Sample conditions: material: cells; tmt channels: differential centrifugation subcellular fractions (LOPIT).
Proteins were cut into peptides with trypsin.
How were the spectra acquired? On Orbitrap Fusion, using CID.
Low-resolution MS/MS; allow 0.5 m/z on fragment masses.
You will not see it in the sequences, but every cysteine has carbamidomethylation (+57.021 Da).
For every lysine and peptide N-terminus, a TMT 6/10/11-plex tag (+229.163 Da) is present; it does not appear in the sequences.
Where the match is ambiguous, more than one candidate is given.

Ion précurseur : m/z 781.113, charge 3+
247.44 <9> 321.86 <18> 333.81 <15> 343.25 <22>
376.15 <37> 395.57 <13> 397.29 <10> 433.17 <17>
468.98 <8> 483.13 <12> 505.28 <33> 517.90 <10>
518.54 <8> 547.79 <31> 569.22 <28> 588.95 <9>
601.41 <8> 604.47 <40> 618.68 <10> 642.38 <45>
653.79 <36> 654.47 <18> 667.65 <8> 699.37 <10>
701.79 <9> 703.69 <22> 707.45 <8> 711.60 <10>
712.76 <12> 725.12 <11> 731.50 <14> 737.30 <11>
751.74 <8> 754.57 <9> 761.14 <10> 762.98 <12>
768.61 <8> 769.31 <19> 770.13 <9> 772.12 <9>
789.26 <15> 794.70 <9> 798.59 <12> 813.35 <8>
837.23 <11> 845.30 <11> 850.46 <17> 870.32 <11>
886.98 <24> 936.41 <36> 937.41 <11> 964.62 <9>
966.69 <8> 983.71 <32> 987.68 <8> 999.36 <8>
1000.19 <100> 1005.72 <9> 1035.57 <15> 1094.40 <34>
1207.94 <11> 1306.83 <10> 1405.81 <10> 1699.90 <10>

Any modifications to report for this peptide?
No modifications to list.

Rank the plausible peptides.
{"IPEPLADELVVFFHEK": "almost certain"}

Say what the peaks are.
321.86 [y3(2+)], 333.81 [b4(2+)], 343.25 [b1], 376.15 [y1], 468.98 [y5(2+)], 505.28 [y2], 547.79 [b8(2+)], 569.22 [b3], 604.47 [b9(2+)], 642.38 [y3], 653.79 [b10(2+)], 703.69 [b11(2+)], 789.26 [y4], 850.46 [b6 or b13(2+)], 886.98 [y13(2+)], 936.41 [y5], 937.41 [y5+i], 983.71 [b15(2+)], 1000.19 [y15(2+)], 1035.57 [y6], 1094.40 [b8], 1306.83 [b10], 1405.81 [b11], 1699.90 [b13]

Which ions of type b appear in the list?
b1, b3, b4, b8, b9, b10, b11, b13 and b15.